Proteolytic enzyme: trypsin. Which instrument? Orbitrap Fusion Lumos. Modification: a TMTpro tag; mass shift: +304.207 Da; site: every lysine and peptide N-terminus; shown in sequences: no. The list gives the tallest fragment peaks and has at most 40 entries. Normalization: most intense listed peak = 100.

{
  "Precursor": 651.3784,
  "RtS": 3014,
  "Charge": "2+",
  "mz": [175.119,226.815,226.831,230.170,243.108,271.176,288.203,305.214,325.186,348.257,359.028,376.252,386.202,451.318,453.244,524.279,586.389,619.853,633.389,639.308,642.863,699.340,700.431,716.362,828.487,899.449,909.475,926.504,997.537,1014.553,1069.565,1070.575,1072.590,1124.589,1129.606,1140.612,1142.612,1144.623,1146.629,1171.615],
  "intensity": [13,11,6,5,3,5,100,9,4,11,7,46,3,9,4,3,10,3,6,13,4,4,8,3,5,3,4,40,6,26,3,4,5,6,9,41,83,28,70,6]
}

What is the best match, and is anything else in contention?
APLNQADLR - very strong, 99%

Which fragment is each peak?
y2 288.203; b1 376.252; y8 926.504; b7 1014.553; y1 175.119; int(PLNQAD) 639.308; a1 348.257; b3 586.389; intact tag 305.214; b4 700.431; y2-NH3 271.176; b5 828.487; p-NH3^2 642.863; int(PLN) 325.186; y6-NH3 699.340; int(PLNQ) 453.244; y8-NH3 909.475; y6 716.362; y3-NH3 386.202; int(PLNQA) 524.279; int(NQ) 243.108

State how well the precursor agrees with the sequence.
Referenced to the computed m/z of 651.3785, the error is -0.1 ppm.